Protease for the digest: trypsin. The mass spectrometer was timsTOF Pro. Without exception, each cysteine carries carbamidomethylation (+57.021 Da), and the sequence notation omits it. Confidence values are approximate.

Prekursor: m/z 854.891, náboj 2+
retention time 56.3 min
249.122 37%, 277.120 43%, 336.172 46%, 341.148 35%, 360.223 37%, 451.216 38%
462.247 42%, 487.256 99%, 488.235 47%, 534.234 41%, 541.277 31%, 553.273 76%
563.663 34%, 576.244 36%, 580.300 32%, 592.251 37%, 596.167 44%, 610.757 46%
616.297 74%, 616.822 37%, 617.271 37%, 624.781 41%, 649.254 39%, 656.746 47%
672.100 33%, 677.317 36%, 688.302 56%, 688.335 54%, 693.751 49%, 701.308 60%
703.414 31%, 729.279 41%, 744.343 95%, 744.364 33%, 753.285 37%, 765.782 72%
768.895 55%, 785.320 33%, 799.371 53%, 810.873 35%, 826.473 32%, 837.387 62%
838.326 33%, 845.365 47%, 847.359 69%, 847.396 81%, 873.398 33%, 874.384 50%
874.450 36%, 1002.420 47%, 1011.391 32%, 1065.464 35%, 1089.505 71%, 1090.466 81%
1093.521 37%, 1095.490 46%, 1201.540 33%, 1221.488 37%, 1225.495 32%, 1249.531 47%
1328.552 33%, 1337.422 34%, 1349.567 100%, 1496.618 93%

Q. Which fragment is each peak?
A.
- 487.256: y4
- 616.297: y5
- 744.343: y7
- 873.398: y8
- 1002.420: y9
- 610.757: y11(2+)
- 1349.567: y12
- 1496.618: y13
- 360.223: b3

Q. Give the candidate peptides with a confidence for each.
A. VLFEMSEEGAEPQDK
Probability: 99%
Close rivals: nothing close

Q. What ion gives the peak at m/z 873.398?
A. Identity of m/z 873.398: y8 - the last 8 residues (EGAEPQDK), charge 1+.

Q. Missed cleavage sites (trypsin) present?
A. No site was missed.